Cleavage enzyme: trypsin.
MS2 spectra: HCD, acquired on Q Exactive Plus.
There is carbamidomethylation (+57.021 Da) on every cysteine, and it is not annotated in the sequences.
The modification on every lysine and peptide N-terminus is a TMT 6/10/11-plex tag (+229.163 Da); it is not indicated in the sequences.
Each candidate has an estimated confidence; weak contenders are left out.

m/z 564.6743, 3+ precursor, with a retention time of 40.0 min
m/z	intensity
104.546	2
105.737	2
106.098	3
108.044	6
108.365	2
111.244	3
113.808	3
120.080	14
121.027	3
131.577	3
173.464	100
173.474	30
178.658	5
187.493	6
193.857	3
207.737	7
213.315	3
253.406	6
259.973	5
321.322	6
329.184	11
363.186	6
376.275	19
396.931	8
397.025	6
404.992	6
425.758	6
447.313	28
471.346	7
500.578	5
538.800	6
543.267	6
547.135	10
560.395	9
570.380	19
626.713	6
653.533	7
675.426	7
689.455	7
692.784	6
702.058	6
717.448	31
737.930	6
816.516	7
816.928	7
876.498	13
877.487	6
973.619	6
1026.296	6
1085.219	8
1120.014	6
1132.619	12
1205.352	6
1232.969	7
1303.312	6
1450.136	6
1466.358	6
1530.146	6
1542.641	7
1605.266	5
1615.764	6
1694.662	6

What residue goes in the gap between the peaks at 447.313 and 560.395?
Peak-to-peak difference 113.082; matches leucine or isoleucine (L/I), residue mass 113.084.

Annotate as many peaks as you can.
376.275 = y1+, 447.313 = y2+, 560.395 = y3+, 675.426 = y4+, 876.498 = y7+, 570.380 = b4+, 717.448 = b5+, 816.516 = b6+, 1132.619 = b10+, 689.455 = a5+, 120.080 = imm. F

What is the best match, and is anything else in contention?
VAIGFVGGSDLAK
Confidence: very strong, 99%
Also possible: none

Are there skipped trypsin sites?
No missed cleavages.

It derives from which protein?
Phosphomannomutase (CTHT_0053830, G0SBJ8, Chaetomium thermophilum), residues 48 to 60.

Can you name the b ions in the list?
b4, b5, b6 and b10.